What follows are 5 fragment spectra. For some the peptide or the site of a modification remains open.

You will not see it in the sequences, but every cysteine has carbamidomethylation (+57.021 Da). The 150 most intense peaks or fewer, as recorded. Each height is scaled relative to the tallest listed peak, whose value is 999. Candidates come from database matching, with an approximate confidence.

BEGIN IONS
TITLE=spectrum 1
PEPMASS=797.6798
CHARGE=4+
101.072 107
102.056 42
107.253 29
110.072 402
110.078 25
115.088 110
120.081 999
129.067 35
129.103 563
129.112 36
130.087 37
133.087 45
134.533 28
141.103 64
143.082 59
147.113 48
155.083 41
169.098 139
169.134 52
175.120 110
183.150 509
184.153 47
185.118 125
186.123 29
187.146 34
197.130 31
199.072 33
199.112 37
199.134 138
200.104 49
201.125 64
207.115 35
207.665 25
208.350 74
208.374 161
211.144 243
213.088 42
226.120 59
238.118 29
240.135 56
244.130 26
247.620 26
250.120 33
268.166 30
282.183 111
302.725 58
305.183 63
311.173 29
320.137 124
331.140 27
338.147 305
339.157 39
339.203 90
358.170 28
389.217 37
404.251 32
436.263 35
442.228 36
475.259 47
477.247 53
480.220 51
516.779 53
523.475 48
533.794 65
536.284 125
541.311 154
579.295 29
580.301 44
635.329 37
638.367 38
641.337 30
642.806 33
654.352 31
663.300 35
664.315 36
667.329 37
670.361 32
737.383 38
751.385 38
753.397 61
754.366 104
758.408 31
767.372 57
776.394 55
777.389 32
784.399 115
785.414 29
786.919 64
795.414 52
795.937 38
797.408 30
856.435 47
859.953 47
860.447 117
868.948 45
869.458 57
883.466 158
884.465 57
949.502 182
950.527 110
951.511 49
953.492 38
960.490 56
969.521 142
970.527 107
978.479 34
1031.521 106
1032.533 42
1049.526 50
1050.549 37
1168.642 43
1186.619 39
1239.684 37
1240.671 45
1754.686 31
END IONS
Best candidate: EAHPDILTTAKAIGNGFPIAATIVNEHVASK picked at isotope +2
How sure: confident
Labelled peaks: Imm-F = 120.081 | y(1)-H2O+ = 129.103 | PI-CO internal = 183.150 | Imm-H = 110.072 | b(3)+ = 338.147 | PI internal = 211.144 | y(8)+ = 883.466 | y(5)+ = 541.311 | y(19)++ = 969.521 | b(3)-H2O+ = 320.137 | b(17)-NH3++ = 860.447 | y(7)+ = 784.399 | PIA internal = 282.183 | AA-CO internal = 115.088 | b(10)-H2O+ = 1031.521 | b(16)-NH3++ = 786.919 | y(3)+ = 305.183 | AAT-H2O internal = 226.120 | AA internal = 143.082 | y(8)+ 13C = 884.465 | y(7)-NH3+ = 767.372 | b(9)-H2O+ = 960.490 | b(7)+ = 776.394 | b(16)++ = 795.414 | VNEH internal = 480.220 | b(10)+ = 1049.526 | y(1)+ = 147.113 | PI-CO internal 13C = 184.153 | b(17)-H2O++ = 859.953 | b(17)++ = 868.948 | b(11)-H2O++ = 580.301 | y(11)+ = 1168.642 | a(1)+ = 102.056 | b(10)-H2O+ 13C = 1032.533 | PD internal = 213.088 | y(12)+ = 1239.684 | y(1)-NH3+ = 130.087 | y(8)++ = 442.228 | b(6)+ = 663.300 | b(9)+ = 978.479 | y(4)+ = 404.251 | y(6)+ = 670.361 | b(15)-NH3++ = 758.408 | AAT internal = 244.130

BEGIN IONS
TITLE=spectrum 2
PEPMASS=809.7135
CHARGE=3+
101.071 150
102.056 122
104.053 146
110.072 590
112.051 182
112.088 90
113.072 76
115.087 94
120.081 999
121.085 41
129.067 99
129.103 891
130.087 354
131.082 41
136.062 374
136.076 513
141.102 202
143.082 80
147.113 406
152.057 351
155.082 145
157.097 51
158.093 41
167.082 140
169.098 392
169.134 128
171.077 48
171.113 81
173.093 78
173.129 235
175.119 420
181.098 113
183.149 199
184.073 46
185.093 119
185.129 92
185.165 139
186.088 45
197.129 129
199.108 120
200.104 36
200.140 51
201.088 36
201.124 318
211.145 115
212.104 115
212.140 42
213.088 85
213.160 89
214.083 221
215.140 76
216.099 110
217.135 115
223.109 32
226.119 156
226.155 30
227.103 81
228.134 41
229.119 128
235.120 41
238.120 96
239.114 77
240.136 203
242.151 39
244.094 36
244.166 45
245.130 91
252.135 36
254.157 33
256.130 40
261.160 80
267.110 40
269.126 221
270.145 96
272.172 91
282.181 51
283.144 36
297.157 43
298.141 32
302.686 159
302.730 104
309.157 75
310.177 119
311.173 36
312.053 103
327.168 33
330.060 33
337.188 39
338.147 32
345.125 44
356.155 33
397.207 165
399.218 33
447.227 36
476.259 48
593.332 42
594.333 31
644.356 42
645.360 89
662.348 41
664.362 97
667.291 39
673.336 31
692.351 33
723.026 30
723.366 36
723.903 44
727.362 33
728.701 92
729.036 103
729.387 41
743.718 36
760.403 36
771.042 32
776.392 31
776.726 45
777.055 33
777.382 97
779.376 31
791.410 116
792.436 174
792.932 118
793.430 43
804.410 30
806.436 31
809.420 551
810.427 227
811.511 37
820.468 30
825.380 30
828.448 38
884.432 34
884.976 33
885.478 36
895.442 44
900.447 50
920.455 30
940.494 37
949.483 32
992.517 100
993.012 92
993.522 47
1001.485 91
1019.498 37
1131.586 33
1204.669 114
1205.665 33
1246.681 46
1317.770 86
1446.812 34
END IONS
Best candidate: SGS(ph)MSQNAHEIAEALRAPVSYK picked at isotope +1
How sure: possible
Alternatives: S(ph)GSMSQNAHEIAEALRAPVSYK picked at isotope +1 (possible)
Labelled peaks (first sequence): y(1)-H2O+ = 129.103 | Imm-H = 110.072 | Imm-Y = 136.076 | y(1)+ = 147.113 | y(1)-NH3+ = 130.087 | b(3)-H3PO4+ = 214.083 | y(14)++ = 792.436 | y(3)+ = 397.207 | Imm-Q = 101.071 | Imm-M = 104.053 | Imm-E = 102.056 | y(3)++ = 199.108 | y(2)+ = 310.177 | y(14)++ 13C = 792.932 | y(11)+ = 1204.669 | y(18)++ = 992.517 | y(6)+ = 664.362 | y(18)++ 13C = 993.012 | Imm-R-NH3 = 112.088 | y(12)+ = 1317.770 | y(18)++ 13C2 = 993.522 | y(13)++ = 723.903 | b(4)-H3PO4+ = 345.125 | y(14)++ 13C2 = 793.430 | y(5)+ = 593.332 | y(17)-NH3++ = 940.494 | PVSY internal = 447.227 | y(16)++ 13C = 885.478 | y(13)+ = 1446.812 | y(16)++ = 884.976 | y(11)+ 13C = 1205.665 | AHE internal = 338.147 | y(5)+ 13C = 594.333 | y(7)+ = 820.468

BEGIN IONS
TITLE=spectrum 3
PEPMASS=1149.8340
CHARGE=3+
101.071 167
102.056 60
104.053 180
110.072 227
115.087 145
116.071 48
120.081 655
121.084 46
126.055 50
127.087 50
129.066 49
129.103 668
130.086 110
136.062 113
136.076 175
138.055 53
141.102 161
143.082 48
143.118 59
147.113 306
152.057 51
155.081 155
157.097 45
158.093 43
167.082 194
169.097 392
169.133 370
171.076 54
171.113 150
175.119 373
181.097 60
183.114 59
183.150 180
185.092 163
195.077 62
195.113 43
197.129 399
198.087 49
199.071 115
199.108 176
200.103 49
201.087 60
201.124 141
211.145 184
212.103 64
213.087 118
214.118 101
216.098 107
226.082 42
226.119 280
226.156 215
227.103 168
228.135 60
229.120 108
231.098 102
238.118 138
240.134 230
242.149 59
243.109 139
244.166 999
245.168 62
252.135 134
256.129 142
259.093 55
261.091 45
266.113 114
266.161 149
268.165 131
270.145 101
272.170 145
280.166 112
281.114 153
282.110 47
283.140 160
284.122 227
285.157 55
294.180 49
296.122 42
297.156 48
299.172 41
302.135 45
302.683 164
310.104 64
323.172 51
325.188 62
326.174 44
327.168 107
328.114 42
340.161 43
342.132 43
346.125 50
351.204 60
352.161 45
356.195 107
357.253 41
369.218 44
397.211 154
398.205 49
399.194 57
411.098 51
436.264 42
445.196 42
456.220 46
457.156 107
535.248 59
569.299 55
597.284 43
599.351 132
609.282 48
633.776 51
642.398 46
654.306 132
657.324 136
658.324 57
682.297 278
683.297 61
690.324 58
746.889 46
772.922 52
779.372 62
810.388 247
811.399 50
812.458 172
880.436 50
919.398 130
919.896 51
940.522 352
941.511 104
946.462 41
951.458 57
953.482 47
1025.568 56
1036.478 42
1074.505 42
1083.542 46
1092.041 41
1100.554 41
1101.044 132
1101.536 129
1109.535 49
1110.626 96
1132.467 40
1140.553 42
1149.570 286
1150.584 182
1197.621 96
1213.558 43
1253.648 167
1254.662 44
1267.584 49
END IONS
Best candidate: AGMDGLHKPEDDLMET(ph)DEEGGGGGGVGGVNQIPK picked at isotope +1
How sure: probable
Labelled peaks: y(2)+ = 244.166 | y(1)-H2O+ = 129.103 | y(1)+ = 147.113 | b(7)+ = 682.297 | b(8)+ = 810.388 | Imm-H = 110.072 | y(2)-H2O+ = 226.156 | Imm-M = 104.053 | y(8)+ = 812.458 | a(2)+ = 101.071 | y(15)+ = 1253.648 | a(7)+ = 654.306 | y(5)+ = 599.351 | b(17)-H3PO4++ = 919.398 | y(1)-NH3+ = 130.086 | PEDD internal = 457.156 | NQI internal = 356.195 | GGV internal = 214.118 | y(2)+ 13C = 245.168 | b(7)+ 13C = 683.297 | Imm-E = 102.056 | b(13)++ = 690.324 | y(11)+ = 1025.568 | b(17)-H3PO4++ 13C = 919.896 | b(12)++ = 633.776 | b(2)+ = 129.066 | y(15)+ 13C = 1254.662 | PED internal = 342.132 | GLHK internal = 436.264 | b(10)+ = 1036.478 | y(3)+ = 357.253

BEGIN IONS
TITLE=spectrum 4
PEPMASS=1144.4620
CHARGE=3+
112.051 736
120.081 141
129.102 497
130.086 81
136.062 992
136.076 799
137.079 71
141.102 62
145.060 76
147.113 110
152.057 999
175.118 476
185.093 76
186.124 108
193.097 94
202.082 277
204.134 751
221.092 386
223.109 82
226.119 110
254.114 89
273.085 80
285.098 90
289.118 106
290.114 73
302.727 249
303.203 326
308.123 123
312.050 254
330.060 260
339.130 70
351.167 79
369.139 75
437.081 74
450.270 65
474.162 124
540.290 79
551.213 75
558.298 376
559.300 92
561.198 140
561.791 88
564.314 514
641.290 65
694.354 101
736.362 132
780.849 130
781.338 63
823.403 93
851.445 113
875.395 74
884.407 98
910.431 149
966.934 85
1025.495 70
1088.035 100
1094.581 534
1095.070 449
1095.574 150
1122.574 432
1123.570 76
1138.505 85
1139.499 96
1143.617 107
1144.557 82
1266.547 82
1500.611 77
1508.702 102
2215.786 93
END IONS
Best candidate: YGSSNSYGSSNNNSYGS(ph)DNKQNNSSGDGGFVGK picked at isotope +2
How sure: unlikely
Alternatives: YGSSNS(ph)YGSSNNNSYGSDNKQNNSSGDGGFVGK picked at isotope +2 (unlikely); YGSSNSYGS(ph)SNNNSYGSDNKQNNSSGDGGFVGK picked at isotope +2 (unlikely); YGSSNSYGSSNNNS(ph)YGSDNKQNNSSGDGGFVGK picked at isotope +2 (unlikely)
Labelled peaks (first sequence): Imm-Y = 136.076 | y(2)+ = 204.134 | y(6)+ = 564.314 | y(1)-H2O+ = 129.102 | b(2)+ = 221.092 | y(3)+ = 303.203 | y(10)+ = 910.431 | Imm-F = 120.081 | y(8)+ = 736.362 | b(3)+ = 308.123 | y(1)+ = 147.113 | y(2)-H2O+ = 186.124 | y(15)+ = 1508.702 | y(12)+ 13C = 1139.499 | a(2)+ = 193.097 | y(9)+ = 823.403 | y(12)+ = 1138.505 | y(1)-NH3+ = 130.086 | y(18)-H3PO4++ = 875.395 | b(3)-H2O+ = 290.114 | Imm-Y 13C = 137.079 | y(4)+ = 450.270

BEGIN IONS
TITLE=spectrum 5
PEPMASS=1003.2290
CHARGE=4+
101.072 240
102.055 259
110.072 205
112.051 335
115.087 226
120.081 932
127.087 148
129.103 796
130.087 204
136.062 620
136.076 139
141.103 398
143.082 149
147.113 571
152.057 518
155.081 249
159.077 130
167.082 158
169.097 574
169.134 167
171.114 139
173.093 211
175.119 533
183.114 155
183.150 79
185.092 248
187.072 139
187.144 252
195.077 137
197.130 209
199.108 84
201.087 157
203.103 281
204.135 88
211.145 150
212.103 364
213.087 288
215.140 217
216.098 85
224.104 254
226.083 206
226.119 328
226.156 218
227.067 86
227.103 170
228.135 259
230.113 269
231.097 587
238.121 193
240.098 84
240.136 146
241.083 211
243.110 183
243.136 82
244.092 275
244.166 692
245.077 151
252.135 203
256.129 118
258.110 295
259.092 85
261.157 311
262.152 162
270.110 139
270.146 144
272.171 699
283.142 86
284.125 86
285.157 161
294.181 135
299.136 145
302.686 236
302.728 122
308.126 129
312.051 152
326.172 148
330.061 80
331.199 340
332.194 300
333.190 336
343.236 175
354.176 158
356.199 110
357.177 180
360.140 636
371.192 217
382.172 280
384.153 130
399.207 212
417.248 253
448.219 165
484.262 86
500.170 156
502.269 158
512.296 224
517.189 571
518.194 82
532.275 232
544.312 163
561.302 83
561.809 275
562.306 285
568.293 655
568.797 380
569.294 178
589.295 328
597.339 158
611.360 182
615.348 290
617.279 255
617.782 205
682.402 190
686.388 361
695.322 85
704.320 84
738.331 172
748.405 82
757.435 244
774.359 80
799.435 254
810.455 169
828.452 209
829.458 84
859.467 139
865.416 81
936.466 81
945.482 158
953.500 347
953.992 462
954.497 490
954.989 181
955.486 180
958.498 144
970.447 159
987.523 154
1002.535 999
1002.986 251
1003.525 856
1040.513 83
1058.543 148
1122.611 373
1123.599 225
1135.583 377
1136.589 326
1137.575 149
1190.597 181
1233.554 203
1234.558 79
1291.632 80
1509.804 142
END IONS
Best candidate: TEEIET(ph)APAPEPEAERRPSPAAATAEPATEAAAAAAASPK picked at isotope +2
How sure: possible
Alternatives: TEEIETAPAPEPEAERRPS(ph)PAAATAEPATEAAAAAAASPK picked at isotope +2 (unlikely)
Labelled peaks (first sequence): y(1)-H2O+ = 129.103 | y(2)+ = 244.166 | b(3)+ = 360.140 | b(2)+ = 231.097 | y(1)+ = 147.113 | y(22)-H2O++ 13C = 954.497 | y(22)-H2O++ = 953.992 | AAS-H2O internal = 212.103 | y(8)+ = 686.388 | y(3)+ = 331.199 | y(7)+ = 615.348 | b(2)-H2O+ = 213.087 | a(2)+ = 203.103 | AAS internal = 230.113 | Imm-E = 102.055 | y(5)-H2O++ = 228.135 | y(9)+ = 757.435 | y(2)-H2O+ = 226.156 | y(10)+ = 828.452 | y(1)-NH3+ = 130.087 | PAT-H2O internal = 252.135 | SPA-H2O internal = 238.121 | y(10)-H2O+ = 810.455 | y(6)+ = 544.312 | AAAA internal = 285.157 | y(7)-H2O+ = 597.339 | y(12)+ = 1058.543 | APA internal = 240.136 | PAT internal = 270.146 | SPA internal = 256.129 | b(18)+++ = 695.322 | y(10)+ 13C = 829.458

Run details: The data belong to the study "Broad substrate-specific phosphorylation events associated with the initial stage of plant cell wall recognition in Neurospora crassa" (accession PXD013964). The sample was taken from Neurospora crassa. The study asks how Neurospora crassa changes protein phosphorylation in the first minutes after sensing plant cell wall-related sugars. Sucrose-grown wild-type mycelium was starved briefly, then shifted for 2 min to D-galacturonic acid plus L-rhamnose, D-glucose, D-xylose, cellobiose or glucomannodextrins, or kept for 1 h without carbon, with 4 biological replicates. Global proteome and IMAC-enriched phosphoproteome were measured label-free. The sample was digested using trypsin. Spectra from Q Exactive.